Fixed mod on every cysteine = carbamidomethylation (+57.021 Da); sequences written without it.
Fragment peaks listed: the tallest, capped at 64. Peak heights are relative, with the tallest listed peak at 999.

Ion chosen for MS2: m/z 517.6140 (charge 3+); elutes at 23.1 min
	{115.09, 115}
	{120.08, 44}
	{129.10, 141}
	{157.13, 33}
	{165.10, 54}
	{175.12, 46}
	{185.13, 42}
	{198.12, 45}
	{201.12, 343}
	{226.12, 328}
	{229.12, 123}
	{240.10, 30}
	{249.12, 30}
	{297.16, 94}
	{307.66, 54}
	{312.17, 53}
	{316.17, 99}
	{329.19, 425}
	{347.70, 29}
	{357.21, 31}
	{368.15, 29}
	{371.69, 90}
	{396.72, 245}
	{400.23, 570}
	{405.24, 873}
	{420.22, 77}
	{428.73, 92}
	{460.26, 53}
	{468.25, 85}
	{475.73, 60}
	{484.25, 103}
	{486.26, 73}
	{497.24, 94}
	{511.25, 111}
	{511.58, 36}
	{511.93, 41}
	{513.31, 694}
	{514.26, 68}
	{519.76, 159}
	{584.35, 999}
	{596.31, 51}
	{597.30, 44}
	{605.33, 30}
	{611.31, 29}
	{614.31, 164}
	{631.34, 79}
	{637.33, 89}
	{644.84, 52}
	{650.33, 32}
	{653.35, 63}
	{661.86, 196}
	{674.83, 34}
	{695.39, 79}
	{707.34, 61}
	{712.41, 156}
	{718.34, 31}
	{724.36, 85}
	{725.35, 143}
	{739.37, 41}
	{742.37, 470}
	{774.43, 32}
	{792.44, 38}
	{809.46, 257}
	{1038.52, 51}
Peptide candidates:
  DLKEQQPQALAPGR (99%)
Precursor mass error: -0.7 ppm | Explained intensity: 84% | Bonds covered: 11 of 13 | Precursor neutral mass: 1549.820 Da | Residues the ladder does not order: D1-L2, P12-G13
Peak annotations:
157.13 → int AL-CO
165.10 → y3++
175.12 → y1
185.13 → int AL
198.12 → int QP-CO
201.12 → a2
226.12 → int QP
229.12 → b2
297.16 → int PQA
307.66 → b5++
312.17 → y3-NH3
329.19 → y3
357.21 → b3
371.69 → b6++
396.72 → y8-NH3++
400.23 → y4
405.24 → y8++
420.22 → b7++
468.25 → b4-H2O
475.73 → b8-NH3++
484.25 → b8++
486.26 → b4
511.25 → b9-NH3++
513.31 → y5
519.76 → b9++
584.35 → y6
596.31 → b5-H2O
614.31 → b5
653.35 → y12-NH3++
661.86 → y12++
695.39 → y7-NH3
712.41 → y7
724.36 → b6-H2O
725.35 → b6-NH3
742.37 → b6
792.44 → y8-NH3
809.46 → y8
1038.52 → b9

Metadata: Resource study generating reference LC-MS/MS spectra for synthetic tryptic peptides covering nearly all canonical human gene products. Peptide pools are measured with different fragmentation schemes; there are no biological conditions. Sample details: run type: standard. MS/MS fragmentation: HCD. Origin: chemical peptide synthesis.